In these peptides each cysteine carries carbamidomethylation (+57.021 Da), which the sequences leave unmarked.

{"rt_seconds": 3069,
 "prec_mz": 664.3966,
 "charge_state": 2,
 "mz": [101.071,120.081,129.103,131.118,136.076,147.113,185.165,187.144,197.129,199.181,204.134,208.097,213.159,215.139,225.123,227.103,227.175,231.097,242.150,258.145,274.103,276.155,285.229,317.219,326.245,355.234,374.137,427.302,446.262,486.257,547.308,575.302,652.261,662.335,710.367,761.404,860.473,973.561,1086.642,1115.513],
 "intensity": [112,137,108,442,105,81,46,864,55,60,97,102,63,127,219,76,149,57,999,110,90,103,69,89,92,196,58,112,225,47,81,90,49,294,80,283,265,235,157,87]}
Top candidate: LQILVVSEGIEK - confident, 99%
Mods: none
Calculated mass: 1326.7759 Da
Error: +2.1 ppm
Source protein: Lipoprotein (TPE_0843, S6A875)
Residues: 84-95
Neutral mass: 1326.779 Da
Order not fixed by the main ion series: L1-Q2, G9-I10
Peak assignments: 242.150 (b2); 662.335 (y6); 761.404 (y7); 860.473 (y8); 973.561 (y9); 446.262 (y4); 225.123 (b2-17); 355.234 (b3); 1086.642 (y10); 227.175 (int. IL); 101.071 (Q immonium); 258.145 (y2-18); 129.103 (y1-18); 276.155 (y2); 326.245 (int. ILV); 274.103 (int. SEG); 575.302 (y5); 147.113 (y1); 213.159 (int. LV); 199.181 (int. IL-28); 185.165 (int. LV-28)

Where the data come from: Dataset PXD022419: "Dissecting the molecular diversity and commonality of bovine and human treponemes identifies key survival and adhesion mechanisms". Sample conditions: organism: Treponema pedis; material: cell pellet. Protease for the digest: trypsin. Note that the instrument was Q Exactive.